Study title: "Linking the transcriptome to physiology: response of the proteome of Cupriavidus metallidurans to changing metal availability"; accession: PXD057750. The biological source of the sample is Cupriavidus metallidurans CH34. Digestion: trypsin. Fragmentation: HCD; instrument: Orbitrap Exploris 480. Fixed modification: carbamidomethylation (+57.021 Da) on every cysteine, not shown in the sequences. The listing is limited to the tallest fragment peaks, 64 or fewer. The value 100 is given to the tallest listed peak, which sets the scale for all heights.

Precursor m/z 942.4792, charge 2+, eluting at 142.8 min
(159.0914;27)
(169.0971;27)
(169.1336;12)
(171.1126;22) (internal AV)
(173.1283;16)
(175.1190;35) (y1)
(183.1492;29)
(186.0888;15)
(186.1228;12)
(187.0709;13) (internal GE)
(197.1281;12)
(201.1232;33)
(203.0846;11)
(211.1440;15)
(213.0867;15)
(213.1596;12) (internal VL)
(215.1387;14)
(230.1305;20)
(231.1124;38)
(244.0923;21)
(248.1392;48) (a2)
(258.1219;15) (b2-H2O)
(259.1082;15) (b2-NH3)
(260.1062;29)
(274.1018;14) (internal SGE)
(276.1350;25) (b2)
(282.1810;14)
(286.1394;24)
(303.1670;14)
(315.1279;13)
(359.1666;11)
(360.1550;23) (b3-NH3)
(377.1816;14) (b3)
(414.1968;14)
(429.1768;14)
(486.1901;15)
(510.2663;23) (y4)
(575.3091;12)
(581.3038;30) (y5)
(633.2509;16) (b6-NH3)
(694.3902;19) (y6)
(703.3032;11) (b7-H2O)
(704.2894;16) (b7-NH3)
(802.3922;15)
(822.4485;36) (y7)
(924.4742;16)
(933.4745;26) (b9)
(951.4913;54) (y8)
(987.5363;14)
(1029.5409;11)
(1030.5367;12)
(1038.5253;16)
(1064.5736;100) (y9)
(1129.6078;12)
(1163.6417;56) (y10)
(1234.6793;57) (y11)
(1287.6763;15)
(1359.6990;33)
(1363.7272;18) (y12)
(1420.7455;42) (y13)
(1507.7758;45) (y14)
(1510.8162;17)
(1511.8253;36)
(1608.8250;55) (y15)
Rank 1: QFTSGEAVLEQIASFTR (99%)
Elemental formula: C83H130N22O28; Calculated monoisotopic mass: 1882.9425 Da; Explained intensity: 55%; Backbone bonds with an ion: 13 of 16; Protein match: 3-hydroxyisobutyryl-CoA hydrolase (Rmet_2022, Q1LLS5); Protein positions: 223-239; Species: Cupriavidus metallidurans; Precursor neutral mass: 1882.944 Da